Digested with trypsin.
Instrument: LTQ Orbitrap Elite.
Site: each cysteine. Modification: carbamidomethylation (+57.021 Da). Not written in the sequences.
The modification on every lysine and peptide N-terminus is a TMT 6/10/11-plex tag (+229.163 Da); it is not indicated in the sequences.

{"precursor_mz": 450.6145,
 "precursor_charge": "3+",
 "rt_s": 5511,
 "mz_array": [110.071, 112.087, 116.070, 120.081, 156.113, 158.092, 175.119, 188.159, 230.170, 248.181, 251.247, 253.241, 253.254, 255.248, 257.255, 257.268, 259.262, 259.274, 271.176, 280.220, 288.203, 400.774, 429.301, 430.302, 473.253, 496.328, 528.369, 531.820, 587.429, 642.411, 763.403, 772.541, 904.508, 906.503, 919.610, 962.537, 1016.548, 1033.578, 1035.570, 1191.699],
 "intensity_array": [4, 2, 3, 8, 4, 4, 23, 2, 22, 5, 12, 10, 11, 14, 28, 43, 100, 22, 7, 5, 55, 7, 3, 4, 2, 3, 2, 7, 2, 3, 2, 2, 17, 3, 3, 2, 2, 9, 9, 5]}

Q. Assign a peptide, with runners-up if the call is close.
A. KVNFDLR (0.99)

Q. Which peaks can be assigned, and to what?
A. 175.12 is y1, 288.20 is y2, 763.40 is y6, 587.43 is b1, 400.77 is b3^2+, 531.82 is b5^2+, 158.09 is y1-17, 271.18 is y2-17, 772.54 is a3, 112.09 is imm(R-17), 120.08 is imm(F), 230.17 is cleaved tag